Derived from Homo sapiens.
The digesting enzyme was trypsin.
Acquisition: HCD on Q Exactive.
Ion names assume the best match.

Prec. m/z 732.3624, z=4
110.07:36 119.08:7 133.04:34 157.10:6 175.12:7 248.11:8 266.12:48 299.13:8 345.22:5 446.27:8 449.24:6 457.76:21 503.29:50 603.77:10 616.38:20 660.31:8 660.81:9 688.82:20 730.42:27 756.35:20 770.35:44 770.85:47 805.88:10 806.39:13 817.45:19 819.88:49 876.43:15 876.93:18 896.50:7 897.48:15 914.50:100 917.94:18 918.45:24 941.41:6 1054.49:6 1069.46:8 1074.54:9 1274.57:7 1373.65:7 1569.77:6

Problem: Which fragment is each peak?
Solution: imm. H (110.07) | imm. C(cam) (133.04) | y_1 (175.12) | b_3-H2O (248.11) | b_3 (266.12) | int PSN (299.13) | y_3 (345.22) | y_4 (446.27) | y_9-NH3++ (449.24) | y_9++ (457.76) | y_5 (503.29) | b_10++ (603.77) | y_6 (616.38) | b_11++ (660.31) | b_11++ 13C (660.81) | b_12++ (688.82) | y_7 (730.42) | b_13++ (770.35) | b_13++ 13C (770.85) | y_8 (817.45) | b_14++ (819.88) | b_15++ (876.43) | b_15++ 13C (876.93) | y_9-H2O (896.50) | y_9-NH3 (897.48) | y_9 (914.50) | b_16-H2O++ (917.94) | b_16-H2O++ 13C (918.45) | b_8 (941.41) | b_9 (1069.46) | y_10 (1074.54)

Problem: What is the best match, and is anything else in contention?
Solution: AGHPFMWNQHLGYVLTC[Carbamidomethyl]PSNLGTGLR
Certainty: 0.99

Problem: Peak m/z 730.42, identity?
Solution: m/z 730.42 is due to y_7, that is, the last 7 residues (NLGTGLR), charge 1+.